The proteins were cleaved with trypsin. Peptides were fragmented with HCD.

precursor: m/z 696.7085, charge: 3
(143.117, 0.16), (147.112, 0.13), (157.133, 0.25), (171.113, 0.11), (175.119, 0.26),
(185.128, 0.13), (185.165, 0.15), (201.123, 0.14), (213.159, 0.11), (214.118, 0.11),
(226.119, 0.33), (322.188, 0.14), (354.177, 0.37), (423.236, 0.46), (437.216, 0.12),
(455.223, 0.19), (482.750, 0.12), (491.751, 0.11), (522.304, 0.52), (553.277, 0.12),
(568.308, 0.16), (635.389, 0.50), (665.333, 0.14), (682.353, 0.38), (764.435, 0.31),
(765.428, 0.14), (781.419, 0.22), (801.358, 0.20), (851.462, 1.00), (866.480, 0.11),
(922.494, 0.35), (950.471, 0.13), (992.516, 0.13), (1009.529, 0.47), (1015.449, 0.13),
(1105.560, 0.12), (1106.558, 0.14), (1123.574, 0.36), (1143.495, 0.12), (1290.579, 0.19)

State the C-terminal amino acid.
It is arginine (R).

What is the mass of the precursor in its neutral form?
A neutral mass of 2087.104 Da follows from (m/z − 1.00728) × 3.

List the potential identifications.
1. ALPQQTLNVNSASELVTFR | 0.99

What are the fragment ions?
| m/z | ion |
|---|---|
| 175.119 | y1 |
| 322.188 | y2 |
| 423.236 | y3 |
| 522.304 | y4 |
| 635.389 | y5 |
| 764.435 | y6 |
| 851.462 | y7 |
| 922.494 | y8 |
| 1009.529 | y9 |
| 1123.574 | y10 |
| 185.128 | b2 |
| 866.480 | b8 |
| 992.516 | y9-NH3 |
| 1105.560 | y10-H2O |
| 1106.558 | y10-NH3 |
| 157.133 | a2 |
| 185.165 | int(LV-CO) |
| 201.123 | int(VT) |
| 213.159 | int(LV) |
| 214.118 | int(NV) |
| 226.119 | int(PQ) |
| 354.177 | int(PQQ) |
| 455.223 | int(PQQT) |
| 568.308 | int(PQQTL) |
| 682.353 | int(PQQTLN) |

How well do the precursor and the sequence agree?
Calc. m/z 696.7076, error +1.2 ppm.

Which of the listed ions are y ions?
y1, y2, y3, y4, y5, y6, y7, y8, y9 and y10.

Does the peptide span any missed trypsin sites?
There are none.

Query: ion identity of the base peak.
Ion: y7. m/z: 851.462. Corresponds to the last 7 residues (SELVTFR), charge 1+.